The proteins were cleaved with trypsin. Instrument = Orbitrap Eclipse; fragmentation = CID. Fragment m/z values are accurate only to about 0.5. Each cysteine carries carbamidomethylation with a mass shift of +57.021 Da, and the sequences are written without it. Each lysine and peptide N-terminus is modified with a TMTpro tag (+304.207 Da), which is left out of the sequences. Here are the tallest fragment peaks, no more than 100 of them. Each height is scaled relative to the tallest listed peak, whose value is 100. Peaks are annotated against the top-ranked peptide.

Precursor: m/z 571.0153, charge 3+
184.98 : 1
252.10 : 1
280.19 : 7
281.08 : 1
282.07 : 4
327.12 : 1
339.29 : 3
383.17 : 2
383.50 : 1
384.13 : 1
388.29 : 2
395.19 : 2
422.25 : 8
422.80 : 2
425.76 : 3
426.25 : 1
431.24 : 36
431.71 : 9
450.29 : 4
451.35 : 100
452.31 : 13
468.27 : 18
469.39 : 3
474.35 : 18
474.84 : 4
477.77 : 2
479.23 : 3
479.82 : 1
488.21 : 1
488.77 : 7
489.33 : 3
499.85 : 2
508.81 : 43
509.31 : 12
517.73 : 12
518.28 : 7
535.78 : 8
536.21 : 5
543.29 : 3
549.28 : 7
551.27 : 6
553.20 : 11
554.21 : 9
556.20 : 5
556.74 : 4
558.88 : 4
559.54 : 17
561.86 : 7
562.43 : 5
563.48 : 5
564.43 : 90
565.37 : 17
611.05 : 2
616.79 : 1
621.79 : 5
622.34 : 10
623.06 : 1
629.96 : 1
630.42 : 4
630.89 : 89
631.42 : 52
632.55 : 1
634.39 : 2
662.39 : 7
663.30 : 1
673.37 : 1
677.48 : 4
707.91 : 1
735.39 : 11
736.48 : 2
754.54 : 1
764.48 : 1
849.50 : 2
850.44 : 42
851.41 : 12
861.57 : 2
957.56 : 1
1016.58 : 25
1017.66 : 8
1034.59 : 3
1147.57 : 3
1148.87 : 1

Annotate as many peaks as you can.
339.29 y3²⁺, 422.25 y5-H2O²⁺, 425.76 b5²⁺, 431.24 y5²⁺, 451.35 y1, 452.31 y1 13C, 468.27 b1, 469.39 b1 13C, 474.35 b6²⁺, 488.77 y6²⁺, 508.81 b7-H2O²⁺, 517.73 b7²⁺, 564.43 y2, 622.34 b3 or y9²⁺, 630.89 b9²⁺, 677.48 y3, 735.39 b4, 736.48 b4 13C, 850.44 b5, 851.41 b5 13C, 861.57 y5, 1016.58 b7-H2O, 1017.66 b7-H2O 13C, 1034.59 b7, 1147.57 b8

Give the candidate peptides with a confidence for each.
YPGLDPSLIK (confidence 99%)

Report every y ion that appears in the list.
y1, y2, y3, y5 and y6.

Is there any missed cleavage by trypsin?
No missed sites.